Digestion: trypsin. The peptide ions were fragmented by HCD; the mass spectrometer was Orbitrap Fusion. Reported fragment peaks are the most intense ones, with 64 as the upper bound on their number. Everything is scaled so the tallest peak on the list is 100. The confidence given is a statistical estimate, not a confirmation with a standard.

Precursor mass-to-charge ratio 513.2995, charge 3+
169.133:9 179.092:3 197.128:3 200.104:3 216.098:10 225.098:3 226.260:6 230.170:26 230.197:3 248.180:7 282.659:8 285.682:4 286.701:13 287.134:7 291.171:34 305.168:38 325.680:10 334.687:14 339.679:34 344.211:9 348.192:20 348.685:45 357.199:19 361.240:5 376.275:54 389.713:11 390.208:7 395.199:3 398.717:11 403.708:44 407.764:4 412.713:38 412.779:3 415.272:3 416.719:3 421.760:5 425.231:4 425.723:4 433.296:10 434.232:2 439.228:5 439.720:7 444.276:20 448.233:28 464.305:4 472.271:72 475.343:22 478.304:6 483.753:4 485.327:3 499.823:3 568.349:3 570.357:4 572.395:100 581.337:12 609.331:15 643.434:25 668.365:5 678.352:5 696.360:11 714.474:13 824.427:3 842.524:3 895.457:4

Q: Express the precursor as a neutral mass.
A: 1536.877 Da, where the mass equals 3 times (m/z − 1.00728).

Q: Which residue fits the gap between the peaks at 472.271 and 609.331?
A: The difference is 137.060, which corresponds to histidine (H), residue mass 137.059.

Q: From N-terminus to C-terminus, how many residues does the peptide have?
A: Number of residues: 11.

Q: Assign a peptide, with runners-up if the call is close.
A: [+229.1629]-GGQHSQAAPVK[+229.1629] (secure, 99%)

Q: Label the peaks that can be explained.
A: 169.13 -> int. PV-CO | 197.13 -> int. PV | 200.10 -> int. QA | 216.10 -> int. SQ | 225.10 -> int. HS | 230.17 -> tag ion | 286.70 -> y3++ | 287.13 -> int. SQA | 305.17 -> b4++ | 339.68 -> b5-H2O++ | 344.21 -> b2+ | 348.69 -> b5++ | 376.28 -> y1+ | 403.71 -> b6-H2O++ | 412.71 -> b6++ | 439.23 -> b7-H2O++ | 439.72 -> b7-NH3++ | 444.28 -> a3+ | 448.23 -> b7++ | 472.27 -> b3+ | 475.34 -> y2+ | 483.75 -> b8++ | 572.40 -> y3+ | 581.34 -> a4+ | 609.33 -> b4+ | 643.43 -> y4+ | 668.37 -> a5+ | 678.35 -> b5-H2O+ | 696.36 -> b5+ | 714.47 -> y5+ | 824.43 -> b6+ | 842.52 -> y6+ | 895.46 -> b7+

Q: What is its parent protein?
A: Ligand-dependent nuclear receptor-interacting factor 1 (LRIF1, Q5T3J3), residues 280 to 290.

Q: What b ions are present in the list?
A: b2, b3, b4, b5, b6, b7 and b8.